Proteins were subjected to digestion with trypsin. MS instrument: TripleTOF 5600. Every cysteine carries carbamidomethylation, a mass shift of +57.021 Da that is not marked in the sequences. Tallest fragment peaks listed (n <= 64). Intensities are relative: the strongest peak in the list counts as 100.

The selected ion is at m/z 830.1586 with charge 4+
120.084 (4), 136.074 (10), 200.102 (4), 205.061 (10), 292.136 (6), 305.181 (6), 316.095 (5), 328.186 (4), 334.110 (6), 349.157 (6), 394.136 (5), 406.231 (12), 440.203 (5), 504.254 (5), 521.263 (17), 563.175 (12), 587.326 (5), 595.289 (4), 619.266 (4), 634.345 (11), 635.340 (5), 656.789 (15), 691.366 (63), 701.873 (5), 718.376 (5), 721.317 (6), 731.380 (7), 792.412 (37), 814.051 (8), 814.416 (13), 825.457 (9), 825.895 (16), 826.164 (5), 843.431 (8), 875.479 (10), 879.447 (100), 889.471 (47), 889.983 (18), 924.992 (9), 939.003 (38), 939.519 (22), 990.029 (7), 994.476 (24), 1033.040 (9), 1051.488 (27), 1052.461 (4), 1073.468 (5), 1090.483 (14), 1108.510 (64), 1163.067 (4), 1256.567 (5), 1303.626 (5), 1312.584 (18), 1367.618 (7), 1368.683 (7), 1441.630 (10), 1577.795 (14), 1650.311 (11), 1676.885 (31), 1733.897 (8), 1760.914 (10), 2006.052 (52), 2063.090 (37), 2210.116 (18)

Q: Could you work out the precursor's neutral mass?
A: 3316.605 Da, obtained as 4 × (m/z − 1.00728).

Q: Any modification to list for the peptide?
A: Yes. The peptide carries the following: oxidation on M22.

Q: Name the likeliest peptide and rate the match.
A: AAGVGAARAVSREAYFVTVEGM[Oxidation]GGDSTGLDTSAK (firm, 99%)

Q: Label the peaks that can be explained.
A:
imm Y: 136.074
b3+: 200.102
y3+: 305.181
int EGM[Oxidation]-H2O: 316.095
int EGM[Oxidation]: 334.110
y4+: 406.231
y5+: 521.263
y13-H2O++: 619.266
y6+: 634.345
y14++: 656.789
y7+: 691.366
y15++: 721.317
y8+: 792.412
precursor-NH3++++: 825.895
y9+: 879.447
b18++: 889.471
b19++: 939.003
y10+: 994.476
y11+: 1051.488
y21-H2O++: 1052.461
y12-H2O+: 1090.483
y12+: 1108.510
y14+: 1312.584
y15+: 1441.630
b16+: 1577.795
b17+: 1676.885
b18-NH3+: 1760.914
b20+: 2006.052
b21+: 2063.090
b22+: 2210.116

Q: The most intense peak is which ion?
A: The ion at m/z 879.447 is y9+, corresponding to the last 9 residues (STGLDTSAK), charge 1+.

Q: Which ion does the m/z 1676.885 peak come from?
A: m/z: 1676.885 | Ion: b17+ | Description: the first 17 residues (AAGVGAARAVSREAYFV), charge 1+

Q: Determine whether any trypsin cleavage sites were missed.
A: Uncut after R8 and R12; total 2.

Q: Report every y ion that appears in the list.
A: y3, y4, y5, y6, y7, y8, y9, y10, y11, y12, y14 and y15.